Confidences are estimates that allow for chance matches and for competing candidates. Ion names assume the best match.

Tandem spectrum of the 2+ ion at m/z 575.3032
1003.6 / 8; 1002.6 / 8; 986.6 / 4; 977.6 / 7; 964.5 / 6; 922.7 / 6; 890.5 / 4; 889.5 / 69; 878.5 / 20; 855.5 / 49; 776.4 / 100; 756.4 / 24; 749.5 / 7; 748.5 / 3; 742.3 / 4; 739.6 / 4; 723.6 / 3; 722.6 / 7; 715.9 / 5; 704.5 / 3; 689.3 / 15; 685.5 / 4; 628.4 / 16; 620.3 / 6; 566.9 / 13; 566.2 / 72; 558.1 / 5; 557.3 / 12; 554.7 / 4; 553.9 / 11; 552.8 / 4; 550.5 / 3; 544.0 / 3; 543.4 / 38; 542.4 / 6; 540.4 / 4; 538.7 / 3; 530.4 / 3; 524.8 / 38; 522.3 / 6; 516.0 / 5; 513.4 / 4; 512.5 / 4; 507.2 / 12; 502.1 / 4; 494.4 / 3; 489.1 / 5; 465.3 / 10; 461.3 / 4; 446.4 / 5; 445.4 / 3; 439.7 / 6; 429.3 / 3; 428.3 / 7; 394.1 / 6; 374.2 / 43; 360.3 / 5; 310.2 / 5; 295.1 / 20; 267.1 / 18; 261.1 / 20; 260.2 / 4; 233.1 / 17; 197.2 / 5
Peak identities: y2+ +LK (260.2) | y3+ +W (446.4) | y5+ +NE (689.3) | y6+ +S (776.4) | y7+ +I (889.5) | y8+ +L (1002.6) | b2+ +M[Oxidation]L (261.1) | b3+ +I (374.2) | b4+ +S (461.3) | b6+ +NE (704.5) | y3-H2O+ (428.3) | b5-H2O+ (557.3) | b8-NH3+ (986.6) | a2+ (233.1) | p-H2O++ (566.2) | b5-H2O+ M+1 (558.1)
Peptide call: M[Oxidation]LISNEWLK
Match confidence: 99%
PTMs: oxidation on M1
Formula: C52H84N12O15S
Calculated mass: 1148.5900 Da
Matched intensity: 47%
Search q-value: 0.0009
Observed mass: 1148.592 Da

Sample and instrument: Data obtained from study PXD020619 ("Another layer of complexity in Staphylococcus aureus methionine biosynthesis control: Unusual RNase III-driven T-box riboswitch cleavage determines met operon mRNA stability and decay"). This one is from Staphylococcus aureus subsp. aureus str. Newman. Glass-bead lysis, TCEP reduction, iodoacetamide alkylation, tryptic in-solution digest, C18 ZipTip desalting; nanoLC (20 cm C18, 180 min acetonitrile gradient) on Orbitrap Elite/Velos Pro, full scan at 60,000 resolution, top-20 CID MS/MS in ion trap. Conditions of this sample: strain: Newman; material: cells; medium: chemically defined medium without methionine; treatment: methionine addition after methionine deprivation; dose: 10 mM methionine; time: 60 min after methionine addition; method: Orbitrap Elite, label-free. Proteins were subjected to digestion with trypsin. MS/MS fragmentation: CID. Fragment masses are of low resolution, good to about 0.5 m/z.